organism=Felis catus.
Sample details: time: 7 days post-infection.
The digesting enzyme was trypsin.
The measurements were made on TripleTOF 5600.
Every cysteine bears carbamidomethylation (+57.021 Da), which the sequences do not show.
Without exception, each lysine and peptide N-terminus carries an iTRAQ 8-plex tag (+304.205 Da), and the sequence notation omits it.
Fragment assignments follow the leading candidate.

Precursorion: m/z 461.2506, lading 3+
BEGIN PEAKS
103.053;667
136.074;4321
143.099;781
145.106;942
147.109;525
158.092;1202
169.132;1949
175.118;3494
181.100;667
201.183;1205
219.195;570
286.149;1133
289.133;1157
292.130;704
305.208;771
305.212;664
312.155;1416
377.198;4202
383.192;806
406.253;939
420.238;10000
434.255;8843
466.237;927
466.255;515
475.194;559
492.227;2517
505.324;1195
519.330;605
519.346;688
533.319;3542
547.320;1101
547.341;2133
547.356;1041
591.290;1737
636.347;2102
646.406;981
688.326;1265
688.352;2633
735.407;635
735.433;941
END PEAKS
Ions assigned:
* 158.09 = y1-NH3
* 175.12 = y1
* 289.13 = y2-NH3
* 305.21 = cleaved tag
* 312.16 = int(PVD)
* 377.20 = y3
* 383.19 = int(PVDA)
* 406.25 = a1
* 434.26 = b1
* 466.24 = y8-NH3++
* 475.19 = y4-NH3
* 492.23 = y4
* 519.35 = a2
* 547.34 = b2
* 591.29 = y5
* 688.35 = y6
Likeliest peptide: ELFPVDAMR 0.99
Mods: only the fixed ones | Elemental formula: C55[13C]7H100N15[15N]O17S | Calculated mass: 1380.7378 Da | Share of listed intensity explained: 47% | Cleavages seen: 7 of 8 | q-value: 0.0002 | From protein: Acyl-CoA dehydrogenase family member 8 (ACAD8, A0ABI7XAX1) | Protein's organism: Felis catus | Observed mass: 1380.730 Da | Residues whose order the peaks leave open: A7-M8